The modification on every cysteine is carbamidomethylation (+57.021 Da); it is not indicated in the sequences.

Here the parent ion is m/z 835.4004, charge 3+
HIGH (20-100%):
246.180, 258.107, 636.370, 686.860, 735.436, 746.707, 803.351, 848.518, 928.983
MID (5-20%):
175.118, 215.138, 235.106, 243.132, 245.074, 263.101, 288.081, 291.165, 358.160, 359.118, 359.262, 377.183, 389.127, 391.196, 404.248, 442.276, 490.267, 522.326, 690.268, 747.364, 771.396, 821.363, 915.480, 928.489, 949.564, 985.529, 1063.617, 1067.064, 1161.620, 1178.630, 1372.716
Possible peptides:
1. ATN[Deamidated]GDTFLGGEDFDNTIVNYLVK (confidence 80%)
Peak assignments:
y6 735.436
y7 848.518
y5 636.370
y2 246.180
b8-H2O 803.351
y3 359.262
int(IVNY) 490.267
int(GGED) 359.118
int(VNY) 377.183
int(DF-CO) 235.106
int(NYL) 391.196
y4 522.326
y8 949.564
y9 1063.617
int(DF) 263.101
b7-H2O 690.268
int(TI) 215.138
y10-NH3 1161.620
int(TN[Deamidated]GD) 389.127
int(N[Deamidated]GD) 288.081
y10 1178.630
int(ED) 245.074
b8 821.363

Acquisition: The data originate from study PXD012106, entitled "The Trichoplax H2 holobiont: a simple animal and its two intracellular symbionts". Sample: Trichoplax sp. H2. Conditions of this sample: material: whole animals. Proteolysis: trypsin. MS/MS on Q Exactive, fragmentation by HCD.